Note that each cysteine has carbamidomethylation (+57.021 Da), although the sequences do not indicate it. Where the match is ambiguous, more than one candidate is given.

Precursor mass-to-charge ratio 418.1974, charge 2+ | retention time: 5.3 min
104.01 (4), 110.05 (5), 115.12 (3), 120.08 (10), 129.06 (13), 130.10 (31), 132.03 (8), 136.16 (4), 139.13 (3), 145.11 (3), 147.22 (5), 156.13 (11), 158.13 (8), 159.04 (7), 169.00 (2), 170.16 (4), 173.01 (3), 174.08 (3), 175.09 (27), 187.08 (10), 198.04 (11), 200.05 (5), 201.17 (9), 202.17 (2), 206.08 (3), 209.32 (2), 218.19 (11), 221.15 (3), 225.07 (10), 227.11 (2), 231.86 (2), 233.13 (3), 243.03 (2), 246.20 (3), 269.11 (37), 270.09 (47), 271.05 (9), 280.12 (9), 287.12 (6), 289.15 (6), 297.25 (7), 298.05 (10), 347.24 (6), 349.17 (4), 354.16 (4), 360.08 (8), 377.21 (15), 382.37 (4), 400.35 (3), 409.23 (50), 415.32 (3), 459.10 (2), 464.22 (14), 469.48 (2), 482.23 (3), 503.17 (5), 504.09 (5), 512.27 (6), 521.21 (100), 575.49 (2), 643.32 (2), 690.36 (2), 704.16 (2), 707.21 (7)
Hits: {"QWGSAMR": "99%"}
PTMs: none | Chemical formula: C35H54N12O10S | Theoretical neutral mass: 834.3807 Da | Share of listed intensity explained: 42% | Precursor neutral mass: 834.380 Da | Order not shown by the fragments: A5-M6
Matched peaks: 104.01 imm(M); 175.09 y1; 287.12 a2; 289.15 y2-NH3; 298.05 b2-NH3; 377.21 y3; 409.23 prec-H2O++; 459.10 b4; 464.22 y4; 503.17 y5-H2O; 512.27 b5-H2O; 521.21 y5; 643.32 b6-H2O; 707.21 y6

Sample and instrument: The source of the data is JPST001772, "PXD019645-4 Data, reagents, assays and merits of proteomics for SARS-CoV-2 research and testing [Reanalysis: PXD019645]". Digest: trypsin. Spectra from Orbitrap Fusion Lumos. Fragments were measured at unit resolution, so match them within 0.5 m/z.